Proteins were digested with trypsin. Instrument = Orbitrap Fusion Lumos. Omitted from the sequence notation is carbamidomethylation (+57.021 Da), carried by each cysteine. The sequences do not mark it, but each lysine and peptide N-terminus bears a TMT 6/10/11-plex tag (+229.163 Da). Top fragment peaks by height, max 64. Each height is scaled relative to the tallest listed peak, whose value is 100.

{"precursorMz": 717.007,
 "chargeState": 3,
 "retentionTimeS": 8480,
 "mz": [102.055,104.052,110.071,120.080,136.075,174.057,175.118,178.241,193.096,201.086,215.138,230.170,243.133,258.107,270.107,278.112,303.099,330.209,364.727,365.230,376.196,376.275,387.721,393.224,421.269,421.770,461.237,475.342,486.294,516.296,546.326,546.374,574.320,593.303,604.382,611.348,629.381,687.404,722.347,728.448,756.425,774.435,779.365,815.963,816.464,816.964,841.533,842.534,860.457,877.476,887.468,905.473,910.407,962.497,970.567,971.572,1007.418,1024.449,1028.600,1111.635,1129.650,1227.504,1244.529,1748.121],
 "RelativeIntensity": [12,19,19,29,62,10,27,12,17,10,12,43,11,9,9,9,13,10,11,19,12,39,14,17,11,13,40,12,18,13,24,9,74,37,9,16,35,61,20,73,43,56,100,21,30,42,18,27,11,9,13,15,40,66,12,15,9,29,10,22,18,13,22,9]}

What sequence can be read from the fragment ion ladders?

Given a precursor m/z of 717.007 and a charge of 3+, the neutral mass equals 2147.999 Da.

y ladder, starting at 19.018 for water plus a proton, read from the C-terminus:
y1 175.118: +156.100 = R
y3 393.224: +218.106 = tentatively A + F, order unknown
y5 593.303: +200.079 = tentatively A + E, order unknown
y6 722.347: +129.044 = E
y7 779.365: +57.018 = G
y8 910.407: +131.042 = M
y9 1024.449: +114.042 = N
y11 1244.529: +220.080 = tentatively G + Y, order unknown
Step from the final y ion to the whole peptide (MH+): 904.48 = a gap, left open

b series | from N-terminus | start H+ (1.007):
b2 461.237: +460.230 = tentatively A + C(+57.02), after taking off the terminal +229.16, order unknown
b3 574.320: +113.083 = L/I
b4 687.404: +113.084 = L/I
b5 774.435: +87.031 = S
b6 905.473: +131.038 = M
b7 962.497: +57.024 = G

b 962.497 plus y 1024.449 differs from the neutral mass plus two protons by 163.07 = Y

Result: [460.230 Da]LLSMGYNMGE[200.079 Da][218.106 Da]R, incomplete where a mass is shown. Any L could be I.

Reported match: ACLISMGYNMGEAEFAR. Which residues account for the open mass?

Gap 460.230 -> [+229.1629]-AC[+57.0215] (460.231)
Gap 200.079 -> AE (200.080)
Gap 218.106 -> FA (218.106)
Its calculated mass is 2148.001 Da, and the precursor gives 2147.999.

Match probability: 0.99
Assignments:
102.055,E immonium
104.052,M immonium
120.080,F immonium
136.075,Y immonium
175.118,y1
201.086,int. EA
230.170,whole tag
258.107,int. GEA
278.112,int. YN
376.196,y3-NH3
393.224,y3
461.237,b2
546.326,a3
574.320,b3
593.303,y5
687.404,b4
722.347,y6
756.425,b5-H2O
774.435,b5
779.365,y7
877.476,a6
887.468,b6-H2O
905.473,b6
910.407,y8
962.497,b7
1007.418,y9-NH3
1024.449,y9
1227.504,y11-NH3
1244.529,y11